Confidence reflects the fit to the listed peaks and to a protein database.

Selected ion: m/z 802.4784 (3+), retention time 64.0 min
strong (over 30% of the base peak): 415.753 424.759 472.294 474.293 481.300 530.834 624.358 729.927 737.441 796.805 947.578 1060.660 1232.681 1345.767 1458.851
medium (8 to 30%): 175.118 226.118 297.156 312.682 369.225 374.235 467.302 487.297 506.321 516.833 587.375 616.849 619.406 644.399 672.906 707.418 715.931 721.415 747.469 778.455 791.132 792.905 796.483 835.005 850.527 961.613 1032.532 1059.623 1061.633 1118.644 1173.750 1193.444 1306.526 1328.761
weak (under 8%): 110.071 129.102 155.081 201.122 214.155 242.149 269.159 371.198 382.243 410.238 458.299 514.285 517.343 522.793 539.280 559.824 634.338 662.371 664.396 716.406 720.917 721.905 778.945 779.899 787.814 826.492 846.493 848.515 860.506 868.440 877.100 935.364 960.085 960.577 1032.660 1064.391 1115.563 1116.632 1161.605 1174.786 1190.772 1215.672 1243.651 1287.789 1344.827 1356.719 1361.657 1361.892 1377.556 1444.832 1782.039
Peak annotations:
- 175.118: y1
- 487.297: y4
- 624.358: y5
- 312.682: y5^2
- 737.441: y6
- 369.225: y6^2
- 850.527: y7
- 947.578: y8
- 474.293: y8^2
- 1061.633: y9
- 1118.644: y10
- 559.824: y10^2
- 1232.681: y11
- 616.849: y11^2
- 1345.767: y12
- 1444.832: y13
- 506.321: b4
- 619.406: b5
- 747.469: b6
- 374.235: b6^2
- 848.515: b7
- 424.759: b7^2
- 481.300: b8^2
- 1060.660: b9
- 530.834: b9^2
- 1173.750: b10
- 587.375: b10^2
- 1287.789: b11
- 644.399: b11^2
- 1344.827: b12
- 672.906: b12^2
- 1458.851: b13
- 729.927: b13^2
- 778.455: b14^2
- 835.005: b15^2
- 960.085: b17^2
- 1059.623: b19^2
- 522.793: y9-NH3^2
- 1215.672: y11-NH3
- 1328.761: y12-NH3
- 415.753: b7-H2O^2
- 472.294: b8-H2O^2
- 664.396: b12-NH3^2
- 720.917: b13-H2O^2
- 721.415: b13-NH3^2
- 826.492: b15-NH3^2
- 796.483: p-H2O^3
- 796.805: p-NH3^3
- 214.155: int(LQ-CO)
- 242.149: int(LQ)
- 110.071: imm H
Proposed peptides:
1. RLVHLQTLVLNGNPLLHAQLR [firm, 99%]
Modifications: none | Formula: C108H185N35O27 | Calculated mass: 2404.4179 Da | Mass error: -1.9 ppm | Intensity explained: 76% | Backbone bonds with an ion: 16 of 20 | Protein: Protein flightless-1 homolog (FLII, Q13045) | Location: 172-192 | Observed mass: 2404.413 Da

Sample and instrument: This one is from Homo sapiens. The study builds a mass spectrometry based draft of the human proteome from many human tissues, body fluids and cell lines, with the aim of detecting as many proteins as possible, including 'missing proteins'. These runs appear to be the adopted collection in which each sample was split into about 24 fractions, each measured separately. Proteins were digested with trypsin. The method of fragmentation was HCD.